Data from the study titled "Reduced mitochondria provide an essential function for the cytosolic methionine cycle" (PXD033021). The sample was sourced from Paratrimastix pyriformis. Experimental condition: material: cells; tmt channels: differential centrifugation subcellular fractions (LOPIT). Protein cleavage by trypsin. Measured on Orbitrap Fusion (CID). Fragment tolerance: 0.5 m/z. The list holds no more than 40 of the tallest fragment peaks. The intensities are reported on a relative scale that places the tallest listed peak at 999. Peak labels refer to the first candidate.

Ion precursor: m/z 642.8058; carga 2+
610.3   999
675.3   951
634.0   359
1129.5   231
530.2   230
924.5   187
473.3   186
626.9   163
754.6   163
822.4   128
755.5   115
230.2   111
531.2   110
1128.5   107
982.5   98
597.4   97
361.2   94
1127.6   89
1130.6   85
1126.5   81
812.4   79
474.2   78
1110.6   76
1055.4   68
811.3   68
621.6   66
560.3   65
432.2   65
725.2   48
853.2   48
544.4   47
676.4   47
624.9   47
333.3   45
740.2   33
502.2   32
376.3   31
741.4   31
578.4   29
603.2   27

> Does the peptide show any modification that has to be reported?
Yep: acetylation on the N-terminus.

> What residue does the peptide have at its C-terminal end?
R, that is, arginine.

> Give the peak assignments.
361.2 y2 +WR
675.3 y6
376.3 b3 +(ac)-ADF
610.3 b5 +FS
811.3 b8 +SGG
924.5 b9 +L
1110.6 b10 +W
634.0 precursor-H2O^2
676.4 y6 M+1

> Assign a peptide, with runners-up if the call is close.
1. (ac)-ADFFSSGGLWR (confidence 0.90)

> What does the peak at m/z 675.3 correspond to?
m/z 675.3 = y6; the last 6 residues (SGGLWR), charge 1+.

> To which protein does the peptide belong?
Autophagy protein 5 (PAPYR_3143, A0ABQ8UMW9), residues 2 to 12.

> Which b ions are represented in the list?
b3, b5, b8, b9 and b10.

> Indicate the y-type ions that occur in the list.
y2 and y6.